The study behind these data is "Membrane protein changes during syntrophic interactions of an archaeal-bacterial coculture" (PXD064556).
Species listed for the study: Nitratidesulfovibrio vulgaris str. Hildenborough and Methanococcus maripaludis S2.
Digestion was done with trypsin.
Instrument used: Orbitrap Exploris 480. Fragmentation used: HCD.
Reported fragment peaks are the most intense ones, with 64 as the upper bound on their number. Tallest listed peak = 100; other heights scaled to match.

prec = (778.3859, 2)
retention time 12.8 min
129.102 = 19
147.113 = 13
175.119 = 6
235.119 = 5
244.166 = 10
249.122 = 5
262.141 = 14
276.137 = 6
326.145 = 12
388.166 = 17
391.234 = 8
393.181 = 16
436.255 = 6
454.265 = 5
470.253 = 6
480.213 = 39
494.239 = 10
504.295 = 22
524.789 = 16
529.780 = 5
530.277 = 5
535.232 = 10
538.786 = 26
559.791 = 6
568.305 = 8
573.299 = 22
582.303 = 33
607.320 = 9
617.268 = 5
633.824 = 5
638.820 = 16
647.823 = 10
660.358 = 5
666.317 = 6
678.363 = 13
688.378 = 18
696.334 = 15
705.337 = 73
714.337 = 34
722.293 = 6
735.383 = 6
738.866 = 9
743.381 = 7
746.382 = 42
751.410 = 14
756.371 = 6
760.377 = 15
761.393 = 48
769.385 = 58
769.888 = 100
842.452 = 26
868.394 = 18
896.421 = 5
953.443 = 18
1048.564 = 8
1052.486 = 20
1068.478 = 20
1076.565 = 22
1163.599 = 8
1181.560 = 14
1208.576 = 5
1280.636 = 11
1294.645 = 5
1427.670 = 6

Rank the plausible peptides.
* KM(+15.99)VIDGSNTSGFQR, firm, 99%

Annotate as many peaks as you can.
{"175.119": "y1", "896.421": "y8", "953.443": "y9", "1068.478": "y10", "1181.560": "y11", "1280.636": "y12", "1427.670": "y13", "714.337": "y13^2+", "276.137": "b2", "705.337": "y13-H2O^2+", "746.382": "parent-CH4SO^2+", "769.385": "parent-H2O^2+", "393.181": "internal TSGF", "769.888": "parent-H2O^2+ M+1"}